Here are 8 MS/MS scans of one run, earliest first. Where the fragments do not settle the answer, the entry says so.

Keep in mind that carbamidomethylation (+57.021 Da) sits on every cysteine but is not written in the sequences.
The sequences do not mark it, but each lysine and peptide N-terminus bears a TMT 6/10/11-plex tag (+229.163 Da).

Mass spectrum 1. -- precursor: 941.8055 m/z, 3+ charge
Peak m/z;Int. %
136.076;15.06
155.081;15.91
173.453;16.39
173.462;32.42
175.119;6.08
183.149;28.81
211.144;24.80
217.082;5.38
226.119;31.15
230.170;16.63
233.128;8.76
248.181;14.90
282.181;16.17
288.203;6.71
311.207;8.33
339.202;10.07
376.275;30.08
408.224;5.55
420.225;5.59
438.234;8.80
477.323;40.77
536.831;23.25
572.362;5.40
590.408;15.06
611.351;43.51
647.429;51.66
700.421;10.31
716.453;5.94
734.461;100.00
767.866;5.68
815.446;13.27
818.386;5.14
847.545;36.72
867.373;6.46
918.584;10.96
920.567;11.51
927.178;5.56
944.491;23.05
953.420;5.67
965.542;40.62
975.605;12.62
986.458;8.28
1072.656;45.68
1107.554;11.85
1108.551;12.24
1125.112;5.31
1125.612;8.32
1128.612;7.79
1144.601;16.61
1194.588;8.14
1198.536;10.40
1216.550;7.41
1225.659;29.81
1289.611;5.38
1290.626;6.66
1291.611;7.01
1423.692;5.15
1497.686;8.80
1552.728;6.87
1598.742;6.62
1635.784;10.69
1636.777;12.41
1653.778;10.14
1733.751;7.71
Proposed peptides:
1) QTLQN[Deamidated]EYSSTDTPYPGSLPPELR (98%)
Peaks accounted for:
  611.351 y5
  965.542 y9
  1225.659 y11
  944.491 b6
  230.170 intact tag
  136.076 Y immonium
  815.446 b5
  1108.551 b7 13C
  1107.554 b7
  700.421 b4
  1497.686 b11
  1194.588 b8
  1128.612 y10
  288.203 y2
  1598.742 b12
  175.119 y1
  572.362 b3

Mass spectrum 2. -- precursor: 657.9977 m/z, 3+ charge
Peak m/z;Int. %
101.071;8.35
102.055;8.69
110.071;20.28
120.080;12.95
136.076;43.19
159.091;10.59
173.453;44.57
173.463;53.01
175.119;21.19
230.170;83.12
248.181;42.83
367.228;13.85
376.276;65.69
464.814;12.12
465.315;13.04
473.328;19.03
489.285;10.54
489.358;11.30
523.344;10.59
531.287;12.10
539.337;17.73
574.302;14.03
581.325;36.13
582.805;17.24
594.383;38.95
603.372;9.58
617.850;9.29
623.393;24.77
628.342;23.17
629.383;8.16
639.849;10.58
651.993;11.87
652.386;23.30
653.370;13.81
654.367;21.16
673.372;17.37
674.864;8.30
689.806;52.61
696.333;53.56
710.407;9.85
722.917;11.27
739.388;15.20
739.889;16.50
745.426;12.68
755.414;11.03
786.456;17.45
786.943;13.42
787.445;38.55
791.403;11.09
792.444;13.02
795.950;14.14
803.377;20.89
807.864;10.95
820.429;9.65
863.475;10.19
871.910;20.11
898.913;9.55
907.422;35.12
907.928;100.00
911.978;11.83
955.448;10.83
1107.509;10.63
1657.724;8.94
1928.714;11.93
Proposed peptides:
1) HVDCQSVWDAFK, carrying a sodium ion in place of a proton (+21.982 Da) at an undetermined site (35%)
Peaks accounted for:
  230.170 intact tag
  376.276 y1
  696.333 y9^2+
  689.806 b9^2+
  594.383 y3
  581.325 b3
  803.377 y11^2+
  110.071 H immonium
  367.228 b1
  120.080 F immonium
  651.993 precursor-18^3+
  523.344 y2
  159.091 W immonium
  101.071 Q immonium

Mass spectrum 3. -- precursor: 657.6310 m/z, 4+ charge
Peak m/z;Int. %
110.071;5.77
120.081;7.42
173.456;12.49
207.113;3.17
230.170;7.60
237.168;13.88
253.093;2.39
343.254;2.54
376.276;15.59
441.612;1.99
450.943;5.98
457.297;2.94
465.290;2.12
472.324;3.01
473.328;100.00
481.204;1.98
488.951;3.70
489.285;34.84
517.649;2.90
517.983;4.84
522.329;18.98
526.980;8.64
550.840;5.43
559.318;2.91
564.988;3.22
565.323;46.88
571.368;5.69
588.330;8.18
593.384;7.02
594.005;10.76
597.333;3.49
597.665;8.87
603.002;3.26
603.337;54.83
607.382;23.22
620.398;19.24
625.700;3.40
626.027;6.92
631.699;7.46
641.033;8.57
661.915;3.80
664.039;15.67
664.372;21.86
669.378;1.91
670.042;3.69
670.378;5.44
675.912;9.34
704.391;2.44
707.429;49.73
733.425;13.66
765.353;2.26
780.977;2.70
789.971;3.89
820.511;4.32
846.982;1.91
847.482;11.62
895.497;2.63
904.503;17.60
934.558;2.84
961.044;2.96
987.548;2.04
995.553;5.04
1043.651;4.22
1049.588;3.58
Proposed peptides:
1) IIDKN[Deamidated]GIHDLDNISFPK (99%)
Peaks accounted for:
  473.328 y2
  603.337 b12^3+
  707.429 y4
  565.323 b11^3+
  489.285 b9^3+
  607.382 b7^2+
  620.398 y3
  522.329 b5^2+
  904.503 b12^2+
  376.276 y1
  237.168 y2^2+
  733.425 b9^2+
  847.482 b11^2+
  675.912 b8^2+
  526.980 b10^3+
  641.033 b13^3+
  230.170 intact tag
  120.081 F immonium
  450.943 b8^3+
  110.071 H immonium
  571.368 b3
  670.378 b14^3+ 13C
  550.840 b6^2+
  995.553 b14-18^2+
  820.511 y5
  1043.651 b5
  789.971 b10^2+
  670.042 b14^3+
  1049.588 y7
  961.044 b13^2+
  934.558 y6
  895.497 b12-18^2+
  343.254 b1
  253.093 int HD
  481.204 int HDLD

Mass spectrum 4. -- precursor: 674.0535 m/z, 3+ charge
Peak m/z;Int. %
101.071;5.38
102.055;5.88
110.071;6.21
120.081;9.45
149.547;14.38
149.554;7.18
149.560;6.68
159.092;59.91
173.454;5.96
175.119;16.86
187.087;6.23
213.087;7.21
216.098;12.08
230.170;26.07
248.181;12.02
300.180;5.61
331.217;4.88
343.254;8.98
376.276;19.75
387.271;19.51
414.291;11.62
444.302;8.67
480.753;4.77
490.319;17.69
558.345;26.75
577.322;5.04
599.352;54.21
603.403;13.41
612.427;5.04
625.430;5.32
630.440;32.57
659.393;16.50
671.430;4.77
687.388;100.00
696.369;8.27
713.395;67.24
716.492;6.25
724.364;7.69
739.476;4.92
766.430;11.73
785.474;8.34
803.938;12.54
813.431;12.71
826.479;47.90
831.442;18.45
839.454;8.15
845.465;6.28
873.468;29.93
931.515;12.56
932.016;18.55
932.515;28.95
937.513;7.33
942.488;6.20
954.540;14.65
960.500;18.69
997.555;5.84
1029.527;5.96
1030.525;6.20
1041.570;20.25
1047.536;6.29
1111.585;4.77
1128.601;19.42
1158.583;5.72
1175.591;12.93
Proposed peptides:
1) LAPLNEGGTAELLNK + a sodium ion in place of a proton (+21.982 Da) (site open) (40%)
Peaks accounted for:
  230.170 intact tag
  376.276 y1
  490.319 y2
  603.403 y3
  803.938 y13^2+
  414.291 b2
  343.254 b1
  839.454 y14^2+
  716.492 y4
  102.055 E immonium
  577.322 y9^2+

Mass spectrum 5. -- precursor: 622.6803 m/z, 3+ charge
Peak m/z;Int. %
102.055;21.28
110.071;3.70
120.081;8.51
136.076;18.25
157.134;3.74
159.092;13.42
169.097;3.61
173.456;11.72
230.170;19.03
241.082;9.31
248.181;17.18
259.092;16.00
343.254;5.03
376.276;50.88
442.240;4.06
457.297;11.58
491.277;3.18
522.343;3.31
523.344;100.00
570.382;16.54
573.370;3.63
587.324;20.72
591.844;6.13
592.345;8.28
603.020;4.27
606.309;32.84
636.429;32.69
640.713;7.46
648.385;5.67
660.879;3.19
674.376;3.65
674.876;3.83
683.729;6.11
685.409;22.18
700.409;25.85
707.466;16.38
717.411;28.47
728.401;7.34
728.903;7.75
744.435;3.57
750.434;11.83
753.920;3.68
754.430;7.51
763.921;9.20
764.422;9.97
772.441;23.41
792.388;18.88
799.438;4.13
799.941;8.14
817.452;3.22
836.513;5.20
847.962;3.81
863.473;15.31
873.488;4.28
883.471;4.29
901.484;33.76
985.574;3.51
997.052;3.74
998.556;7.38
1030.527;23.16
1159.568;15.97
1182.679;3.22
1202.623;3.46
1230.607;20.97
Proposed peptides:
1) INLN[Deamidated]SEEEALFK (99%)
Peaks accounted for:
  523.344 y2
  376.276 y1
  901.484 b6
  636.429 y3
  772.441 b5
  1030.527 b7
  685.409 b4
  102.055 E immonium
  1230.607 b9
  230.170 intact tag
  570.382 b3
  707.466 y4
  259.092 int EE
  1159.568 b8
  457.297 b2
  241.082 int EE-18
  120.081 F immonium
  754.430 b5-18
  836.513 y5
  343.254 b1
  883.471 b6-18
  873.488 a6

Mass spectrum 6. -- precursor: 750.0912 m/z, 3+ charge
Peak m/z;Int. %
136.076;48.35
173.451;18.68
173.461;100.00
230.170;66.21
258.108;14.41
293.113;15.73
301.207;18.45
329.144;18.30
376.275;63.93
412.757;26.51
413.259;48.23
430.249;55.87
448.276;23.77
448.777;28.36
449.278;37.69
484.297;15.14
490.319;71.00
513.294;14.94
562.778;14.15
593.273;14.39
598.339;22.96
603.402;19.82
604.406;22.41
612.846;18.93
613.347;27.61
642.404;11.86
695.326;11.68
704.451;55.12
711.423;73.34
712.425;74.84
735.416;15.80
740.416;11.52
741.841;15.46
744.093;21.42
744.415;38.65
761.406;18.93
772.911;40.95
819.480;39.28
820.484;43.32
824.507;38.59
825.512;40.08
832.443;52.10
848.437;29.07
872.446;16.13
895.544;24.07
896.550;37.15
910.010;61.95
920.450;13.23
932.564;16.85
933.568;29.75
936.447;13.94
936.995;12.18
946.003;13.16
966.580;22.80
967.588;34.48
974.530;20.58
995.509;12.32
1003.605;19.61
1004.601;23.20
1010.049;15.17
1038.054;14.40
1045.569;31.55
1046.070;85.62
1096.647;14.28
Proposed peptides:
1) AEPALLAAQEALDTLNK, carrying a sodium ion in place of a proton (+21.982 Da) at an undetermined site (90%)
Peaks accounted for:
  711.423 b5
  490.319 y2
  230.170 intact tag
  376.275 y1
  910.010 y15^2+
  430.249 b2
  704.451 y4
  825.512 b6 13C
  819.480 y5
  744.415 precursor-17^3+
  824.507 b6
  895.544 b7
  1004.601 y7 13C
  598.339 b4
  966.580 b8
  744.093 precursor-18^3+
  974.530 y16^2+
  603.402 y3
  1003.605 y7
  301.207 b1
  932.564 y6

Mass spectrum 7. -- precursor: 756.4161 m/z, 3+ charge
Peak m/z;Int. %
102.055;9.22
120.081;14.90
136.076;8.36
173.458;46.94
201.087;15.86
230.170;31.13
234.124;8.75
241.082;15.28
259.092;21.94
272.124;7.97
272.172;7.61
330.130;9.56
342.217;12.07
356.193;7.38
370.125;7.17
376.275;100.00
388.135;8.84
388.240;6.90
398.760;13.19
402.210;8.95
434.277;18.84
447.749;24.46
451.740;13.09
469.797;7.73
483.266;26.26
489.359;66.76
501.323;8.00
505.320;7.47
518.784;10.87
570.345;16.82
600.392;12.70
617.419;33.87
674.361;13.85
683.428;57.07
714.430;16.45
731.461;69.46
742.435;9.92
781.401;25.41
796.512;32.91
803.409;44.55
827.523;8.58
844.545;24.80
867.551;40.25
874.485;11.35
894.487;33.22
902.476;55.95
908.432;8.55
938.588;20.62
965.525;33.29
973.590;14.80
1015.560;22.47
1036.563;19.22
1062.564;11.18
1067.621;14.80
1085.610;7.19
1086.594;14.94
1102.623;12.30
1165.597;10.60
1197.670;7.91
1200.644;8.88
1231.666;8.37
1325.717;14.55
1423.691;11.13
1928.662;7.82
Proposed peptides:
1) SAIS[Phospho]LLAAEEEINQLK (99%)
Peaks accounted for:
  376.275 y1
  731.461 y4
  489.359 y2
  683.428 b5-98
  867.551 b7-98
  617.419 y3
  965.525 b7
  894.487 b6
  796.512 b6-98
  230.170 intact tag
  781.401 b5
  844.545 y5
  259.092 int EE
  938.588 b8-98
  1036.563 b8
  570.345 b4-98
  714.430 y4-17
  201.087 int AE
  241.082 int EE-18
  973.590 y6
  1067.621 b9-98
  1325.717 b11-98
  600.392 y3-17
  1102.623 y7
  1423.691 b11
  1165.597 b9
  330.130 int AEE
  102.055 E immonium
  388.135 int EEE
  827.523 y5-17
  1231.666 y8
  501.323 b3
  272.124 int AAE
  356.193 int INQ
  1085.610 y7-17
  370.125 int EEE-18
  388.240 b2

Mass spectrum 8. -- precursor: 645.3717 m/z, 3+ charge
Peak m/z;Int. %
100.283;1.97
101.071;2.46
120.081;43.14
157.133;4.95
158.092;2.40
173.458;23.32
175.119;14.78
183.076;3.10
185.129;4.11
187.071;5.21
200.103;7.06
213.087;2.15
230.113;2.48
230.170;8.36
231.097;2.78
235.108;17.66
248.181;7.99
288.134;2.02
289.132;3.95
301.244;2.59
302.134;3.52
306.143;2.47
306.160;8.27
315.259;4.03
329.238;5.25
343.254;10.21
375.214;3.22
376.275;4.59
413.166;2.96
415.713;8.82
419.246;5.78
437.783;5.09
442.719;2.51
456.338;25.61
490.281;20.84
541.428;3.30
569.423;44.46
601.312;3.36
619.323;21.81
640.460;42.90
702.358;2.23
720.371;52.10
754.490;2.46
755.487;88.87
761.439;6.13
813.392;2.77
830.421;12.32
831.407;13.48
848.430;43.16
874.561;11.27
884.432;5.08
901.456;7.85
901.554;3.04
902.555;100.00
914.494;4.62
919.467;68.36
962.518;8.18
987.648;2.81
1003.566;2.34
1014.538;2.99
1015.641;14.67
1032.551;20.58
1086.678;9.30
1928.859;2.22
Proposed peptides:
1) ILLAN[Deamidated]FLAQTEALMR (99%)
Peaks accounted for:
  902.555 b6
  755.487 b5
  919.467 y8
  720.371 y6
  569.423 b3
  848.430 y7
  120.081 F immonium
  640.460 b4
  456.338 b2
  619.323 y5
  490.281 y4
  1032.551 y9
  175.119 y1
  1015.641 b7
  831.407 y7-17
  830.421 y7-18
  874.561 a6
  343.254 b1
  1086.678 b8
  415.713 y7-18^2+
  230.170 intact tag
  306.160 y2
  901.456 y8-18
  200.103 int AQ
  419.246 y3
  187.071 int AN[Deamidated]
  157.133 int LA-28
  185.129 int LA
  315.259 a1
  289.132 y2-17
  302.134 int TEA
  601.312 y5-18
  541.428 a3
  1014.538 y9-18
  987.648 a7
  231.097 int TE
  230.113 int QT
  101.071 Q immonium
  158.092 y1-17
  702.358 y6-18
  213.087 int TE-18

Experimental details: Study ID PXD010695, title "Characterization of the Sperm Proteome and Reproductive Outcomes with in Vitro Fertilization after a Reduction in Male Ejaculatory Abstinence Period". The biological material was derived from Homo sapiens. The sample: material: sperm from semen; clinical group: normal. The peptides result from digestion with trypsin. How were the spectra acquired? On Orbitrap Fusion, using HCD.